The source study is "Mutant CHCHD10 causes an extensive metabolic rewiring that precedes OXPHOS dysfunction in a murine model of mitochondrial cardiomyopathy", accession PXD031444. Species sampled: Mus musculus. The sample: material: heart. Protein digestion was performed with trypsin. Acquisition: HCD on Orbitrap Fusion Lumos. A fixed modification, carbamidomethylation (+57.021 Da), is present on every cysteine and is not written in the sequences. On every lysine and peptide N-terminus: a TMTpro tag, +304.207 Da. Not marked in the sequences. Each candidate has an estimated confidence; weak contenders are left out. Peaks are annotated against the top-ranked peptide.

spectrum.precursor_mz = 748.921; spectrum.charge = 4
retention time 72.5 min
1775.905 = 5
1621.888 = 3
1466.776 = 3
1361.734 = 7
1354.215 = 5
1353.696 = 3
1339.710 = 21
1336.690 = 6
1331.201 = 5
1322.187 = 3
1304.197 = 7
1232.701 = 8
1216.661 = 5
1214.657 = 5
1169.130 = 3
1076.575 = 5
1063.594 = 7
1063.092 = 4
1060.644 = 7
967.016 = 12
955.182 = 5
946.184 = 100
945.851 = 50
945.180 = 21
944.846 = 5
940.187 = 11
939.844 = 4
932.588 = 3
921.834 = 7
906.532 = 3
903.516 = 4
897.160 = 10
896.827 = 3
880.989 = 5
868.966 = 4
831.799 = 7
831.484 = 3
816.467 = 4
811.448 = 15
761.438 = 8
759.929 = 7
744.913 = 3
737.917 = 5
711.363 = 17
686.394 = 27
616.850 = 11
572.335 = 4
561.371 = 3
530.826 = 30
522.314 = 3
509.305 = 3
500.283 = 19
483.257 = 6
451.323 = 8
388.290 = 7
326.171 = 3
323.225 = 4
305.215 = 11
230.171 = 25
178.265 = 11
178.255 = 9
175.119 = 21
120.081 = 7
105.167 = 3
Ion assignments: 175.119 (y1), 500.283 (y4), 932.588 (y5), 1060.644 (y6), 530.826 (y6++), 1232.701 (y8), 616.850 (y8++), 1361.734 (y9), 737.917 (y10++), 1621.888 (y11), 811.448 (y11++), 868.966 (y12++), 761.438 (y14+++), 509.305 (b2), 711.363 (b4), 572.335 (b5++), 686.394 (b7++), 759.929 (b8++), 816.467 (b9++), 880.989 (b10++), 967.016 (b12++), 831.799 (b14+++), 940.187 (b17+++), 483.257 (y4-NH3), 522.314 (y6-NH3++), 326.171 (int PVE), 561.371 (int QK), 120.081 (immonium F), 305.215 (whole tag)
Sequence: GFSDKLDFLEGDQKPVER
Confidence: 99%
Modified residues: only the fixed ones
Monoisotopic mass: 2991.6487 Da
Matched intensity: 42%
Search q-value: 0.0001
Protein match: Probable rRNA-processing protein EBP2 (Ebna1bp2, Q9D903)
Location: 205-222
Neutral mass: 2991.655 Da
Order taken from the database: G1-F2, S3-D4, G11-D12, P15-E17